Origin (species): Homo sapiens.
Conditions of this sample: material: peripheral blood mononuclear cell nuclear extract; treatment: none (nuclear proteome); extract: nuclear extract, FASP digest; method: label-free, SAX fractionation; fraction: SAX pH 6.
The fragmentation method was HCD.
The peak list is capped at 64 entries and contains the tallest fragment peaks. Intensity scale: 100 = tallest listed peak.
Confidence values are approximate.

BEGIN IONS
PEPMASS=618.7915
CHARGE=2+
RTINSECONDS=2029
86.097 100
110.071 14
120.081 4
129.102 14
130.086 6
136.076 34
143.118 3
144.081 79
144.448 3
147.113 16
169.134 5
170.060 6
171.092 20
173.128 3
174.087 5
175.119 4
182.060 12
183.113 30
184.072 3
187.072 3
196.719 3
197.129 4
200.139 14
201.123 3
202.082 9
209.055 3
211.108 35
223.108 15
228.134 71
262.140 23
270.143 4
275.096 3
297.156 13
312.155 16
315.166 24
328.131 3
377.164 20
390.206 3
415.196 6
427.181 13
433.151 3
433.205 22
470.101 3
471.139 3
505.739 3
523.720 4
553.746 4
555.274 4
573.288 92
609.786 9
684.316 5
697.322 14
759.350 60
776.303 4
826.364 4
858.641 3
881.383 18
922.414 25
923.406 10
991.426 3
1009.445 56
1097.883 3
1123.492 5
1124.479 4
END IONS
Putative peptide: LNSYGEPVDDK
Certainty: 0.99
Mods: none
Precursor error: +1.2 ppm
Cleavages seen: 8 of 10
Labelled peaks: L/I immonium (86.097); y1-H2O (129.102); y1-NH3 (130.086); Y immonium (136.076); y1 (147.113); internal-PV-CO (169.134); internal-NS-CO (174.087); internal-NS-H2O (184.072); internal-GE (187.072); internal-PV (197.129); a2 (200.139); internal-NS (202.082); b2-NH3 (211.108); b2 (228.134); y2 (262.140); b3-H2O (297.156); internal-PVD (312.155); b3 (315.166); y3 (377.164); internal-PVDD (427.181); y5-H2O (555.274); y5 (573.288); p-H2O 2+ (609.786); y6-H2O (684.316); y7 (759.350); y8 (922.414); y9 (1009.445); y10 (1123.492)